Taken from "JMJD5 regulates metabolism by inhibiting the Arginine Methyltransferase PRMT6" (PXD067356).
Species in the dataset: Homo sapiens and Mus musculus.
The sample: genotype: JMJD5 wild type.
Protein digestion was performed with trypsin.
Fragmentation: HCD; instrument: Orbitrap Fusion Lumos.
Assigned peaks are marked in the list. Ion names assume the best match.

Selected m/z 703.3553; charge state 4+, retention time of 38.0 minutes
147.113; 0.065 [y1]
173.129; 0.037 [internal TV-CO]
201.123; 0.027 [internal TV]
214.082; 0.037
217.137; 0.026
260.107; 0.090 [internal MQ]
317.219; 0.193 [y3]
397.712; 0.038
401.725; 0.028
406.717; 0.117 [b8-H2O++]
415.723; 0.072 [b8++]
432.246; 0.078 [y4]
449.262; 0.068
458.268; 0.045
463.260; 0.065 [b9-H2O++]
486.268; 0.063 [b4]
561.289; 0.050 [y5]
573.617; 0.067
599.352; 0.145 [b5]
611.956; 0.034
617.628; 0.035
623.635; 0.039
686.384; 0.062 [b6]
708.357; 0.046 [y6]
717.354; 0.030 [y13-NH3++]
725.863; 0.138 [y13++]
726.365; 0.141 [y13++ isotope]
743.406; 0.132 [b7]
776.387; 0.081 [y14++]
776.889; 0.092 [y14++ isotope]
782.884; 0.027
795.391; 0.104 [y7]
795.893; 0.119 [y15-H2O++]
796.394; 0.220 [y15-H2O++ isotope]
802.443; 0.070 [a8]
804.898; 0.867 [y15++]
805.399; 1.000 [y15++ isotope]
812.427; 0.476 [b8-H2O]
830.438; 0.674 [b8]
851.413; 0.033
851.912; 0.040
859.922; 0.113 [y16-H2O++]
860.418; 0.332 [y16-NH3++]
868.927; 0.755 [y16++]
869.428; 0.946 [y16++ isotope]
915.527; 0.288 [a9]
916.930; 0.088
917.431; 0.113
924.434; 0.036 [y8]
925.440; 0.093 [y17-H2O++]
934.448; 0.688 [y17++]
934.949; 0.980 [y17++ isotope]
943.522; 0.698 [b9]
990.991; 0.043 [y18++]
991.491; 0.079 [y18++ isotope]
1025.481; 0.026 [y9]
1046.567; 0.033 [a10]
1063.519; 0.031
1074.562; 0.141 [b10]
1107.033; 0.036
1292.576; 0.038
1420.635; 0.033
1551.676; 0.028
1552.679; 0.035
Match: ERTVLSGSIMQGTPRATTESFEDGLK (firm, 99%)
Molecular formula: C118H196N34O43S
Precursor error: +0.2 ppm
Share of listed intensity explained: 92%
Bonds covered: 18 of 25
Species: Homo sapiens